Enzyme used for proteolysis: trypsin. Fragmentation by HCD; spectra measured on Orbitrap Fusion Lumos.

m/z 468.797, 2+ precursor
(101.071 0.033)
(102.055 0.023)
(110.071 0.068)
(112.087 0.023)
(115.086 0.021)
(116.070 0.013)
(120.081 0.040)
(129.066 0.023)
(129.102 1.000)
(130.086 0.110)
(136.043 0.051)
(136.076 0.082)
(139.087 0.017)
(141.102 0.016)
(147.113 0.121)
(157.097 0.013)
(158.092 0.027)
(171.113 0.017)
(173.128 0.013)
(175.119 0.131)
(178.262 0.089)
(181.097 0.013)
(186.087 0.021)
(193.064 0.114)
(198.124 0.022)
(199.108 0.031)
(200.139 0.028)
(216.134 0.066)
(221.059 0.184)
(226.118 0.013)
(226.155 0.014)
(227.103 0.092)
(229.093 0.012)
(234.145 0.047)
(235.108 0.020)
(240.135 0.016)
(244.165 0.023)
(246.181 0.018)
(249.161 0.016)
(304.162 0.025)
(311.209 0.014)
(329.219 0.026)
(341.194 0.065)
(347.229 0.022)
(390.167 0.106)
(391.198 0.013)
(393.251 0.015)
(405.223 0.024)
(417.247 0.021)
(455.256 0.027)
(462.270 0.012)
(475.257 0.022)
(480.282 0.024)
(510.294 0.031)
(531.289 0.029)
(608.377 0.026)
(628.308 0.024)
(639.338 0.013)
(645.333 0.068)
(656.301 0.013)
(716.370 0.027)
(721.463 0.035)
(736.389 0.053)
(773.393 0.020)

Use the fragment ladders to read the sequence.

The neutral mass is 935.579 Da for the 2+ precursor at m/z 468.797.

y series read C-terminus first; origin at water plus a proton (19.018):
y1 147.113: +128.095 = K
y2 246.181: +99.068 = V
y3 393.251: +147.070 = F
y4 480.282: +87.031 = S
y5 608.377: +128.095 = K
y6 721.463: +113.086 = L/I
From the final y ion to the whole peptide (MH+): 215.12 = maybe K + S; order not shown

b series | from N-terminus | start H+ (1.007):
b2 216.134: +215.127 = maybe K + S; order not shown
b3 329.219: +113.085 = L/I

Sequence with mass gaps: [215.127]LKSFVK. L = Leu or Ile.

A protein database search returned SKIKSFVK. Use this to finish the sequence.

215.127: SK, 215.127 by calculation
Whole peptide: calculated 935.580 Da, measured 935.579.

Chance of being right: 99%
Peaks accounted for: 147.113 is y1; 246.181 is y2; 393.251 is y3; 480.282 is y4; 608.377 is y5; 721.463 is y6; 216.134 is b2; 329.219 is b3; 129.102 is y1-H2O; 130.086 is y1-NH3; 462.270 is y4-H2O; 198.124 is b2-H2O; 199.108 is b2-NH3; 311.209 is b3-H2O; 120.081 is imm(F)